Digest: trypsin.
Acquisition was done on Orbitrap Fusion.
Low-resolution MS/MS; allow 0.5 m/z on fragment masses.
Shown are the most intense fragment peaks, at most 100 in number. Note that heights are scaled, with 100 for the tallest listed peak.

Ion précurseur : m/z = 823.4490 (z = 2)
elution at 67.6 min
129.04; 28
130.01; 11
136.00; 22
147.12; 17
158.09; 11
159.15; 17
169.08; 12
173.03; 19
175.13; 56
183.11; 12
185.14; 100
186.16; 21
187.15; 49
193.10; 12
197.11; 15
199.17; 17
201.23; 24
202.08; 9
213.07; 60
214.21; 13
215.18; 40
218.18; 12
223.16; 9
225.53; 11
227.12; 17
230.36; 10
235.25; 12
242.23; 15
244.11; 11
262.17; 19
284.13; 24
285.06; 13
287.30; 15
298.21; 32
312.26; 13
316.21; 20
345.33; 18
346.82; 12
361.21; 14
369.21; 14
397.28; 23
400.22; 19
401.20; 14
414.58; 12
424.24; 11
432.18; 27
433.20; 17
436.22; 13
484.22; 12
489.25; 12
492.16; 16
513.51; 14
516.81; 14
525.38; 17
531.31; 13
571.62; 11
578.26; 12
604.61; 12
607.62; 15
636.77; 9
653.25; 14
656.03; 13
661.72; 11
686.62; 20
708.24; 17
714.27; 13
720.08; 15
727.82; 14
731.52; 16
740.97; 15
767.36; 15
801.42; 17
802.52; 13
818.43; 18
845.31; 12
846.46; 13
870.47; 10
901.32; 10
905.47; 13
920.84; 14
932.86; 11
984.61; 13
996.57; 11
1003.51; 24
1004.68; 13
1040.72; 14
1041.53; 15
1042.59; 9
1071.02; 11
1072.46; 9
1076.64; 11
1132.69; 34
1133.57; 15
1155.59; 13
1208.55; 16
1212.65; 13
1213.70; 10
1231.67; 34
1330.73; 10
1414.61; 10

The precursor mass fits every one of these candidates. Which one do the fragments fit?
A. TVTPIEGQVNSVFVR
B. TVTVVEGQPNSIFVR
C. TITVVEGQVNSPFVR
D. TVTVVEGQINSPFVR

Choose C, TITVVEGQVNSPFVR. Matched b and y fragment ions: 3 for A, 4 for B, 9 for C and 5 for D.

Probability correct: 0.99
Peak identities: 175.13 [y1]; 818.43 [y7]; 1003.51 [y9]; 1132.69 [y10]; 1231.67 [y11]; 1330.73 [y12]; 215.18 [b2]; 316.21 [b3]; 1041.53 [b10]; 158.09 [y1-NH3]; 801.42 [y7-NH3]; 197.11 [b2-H2O]; 298.21 [b3-H2O]; 397.28 [b4-H2O]; 187.15 [a2]; 1004.68 [y9 isotope]; 1042.59 [b10 isotope]; 1133.57 [y10 isotope]